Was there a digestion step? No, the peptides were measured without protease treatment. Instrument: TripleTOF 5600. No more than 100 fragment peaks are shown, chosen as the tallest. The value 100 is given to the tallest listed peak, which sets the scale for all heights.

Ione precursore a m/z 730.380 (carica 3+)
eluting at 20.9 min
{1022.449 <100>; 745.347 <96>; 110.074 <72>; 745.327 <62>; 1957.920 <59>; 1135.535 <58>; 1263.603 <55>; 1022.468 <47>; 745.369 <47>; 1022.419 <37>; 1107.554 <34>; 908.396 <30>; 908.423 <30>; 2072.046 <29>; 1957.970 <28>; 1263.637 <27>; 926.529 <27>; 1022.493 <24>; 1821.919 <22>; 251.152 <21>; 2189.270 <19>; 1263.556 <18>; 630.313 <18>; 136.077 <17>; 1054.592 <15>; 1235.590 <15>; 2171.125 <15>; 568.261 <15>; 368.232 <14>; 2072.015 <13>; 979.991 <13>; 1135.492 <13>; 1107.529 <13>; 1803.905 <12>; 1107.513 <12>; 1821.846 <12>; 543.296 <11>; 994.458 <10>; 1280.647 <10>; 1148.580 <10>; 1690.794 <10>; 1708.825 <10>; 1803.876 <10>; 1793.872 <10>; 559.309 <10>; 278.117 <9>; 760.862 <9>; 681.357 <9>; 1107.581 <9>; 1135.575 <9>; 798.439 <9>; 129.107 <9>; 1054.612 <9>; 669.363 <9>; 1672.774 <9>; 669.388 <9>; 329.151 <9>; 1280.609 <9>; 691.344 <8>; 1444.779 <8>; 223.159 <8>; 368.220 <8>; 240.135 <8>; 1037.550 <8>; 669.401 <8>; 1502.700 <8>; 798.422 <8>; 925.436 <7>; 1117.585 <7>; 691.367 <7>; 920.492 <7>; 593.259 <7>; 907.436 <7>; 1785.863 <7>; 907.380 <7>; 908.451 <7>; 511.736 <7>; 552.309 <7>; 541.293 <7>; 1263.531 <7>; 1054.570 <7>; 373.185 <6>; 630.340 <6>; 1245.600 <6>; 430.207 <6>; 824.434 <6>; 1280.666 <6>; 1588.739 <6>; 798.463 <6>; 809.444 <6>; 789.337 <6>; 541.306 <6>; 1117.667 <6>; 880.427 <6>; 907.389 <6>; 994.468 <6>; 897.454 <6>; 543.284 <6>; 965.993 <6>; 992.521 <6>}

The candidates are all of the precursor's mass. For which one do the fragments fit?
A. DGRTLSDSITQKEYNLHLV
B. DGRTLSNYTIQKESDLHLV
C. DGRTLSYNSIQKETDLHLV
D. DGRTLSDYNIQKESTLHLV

DGRTLSDYNIQKESTLHLV, option D.

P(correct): 99%
Peak annotations:
110.074	H immonium
136.077	Y immonium
251.152	LH internal
329.151	b3
368.232	y3
430.207	b4
511.736	b9++
543.284	b5
630.313	b6
669.388	y6
745.347	b7
760.862	b13++
798.439	y7
908.423	b8
926.529	y8
979.991	b17++
994.458	a9
1022.449	b9
1037.550	y18++
1054.592	y9
1135.535	b10
1245.600	b11-H2O
1263.603	b11
1444.779	y12
1502.700	b13-H2O
1690.794	b15-H2O
1708.825	b15
1803.876	b16-H2O
1821.919	b16
2072.046	b18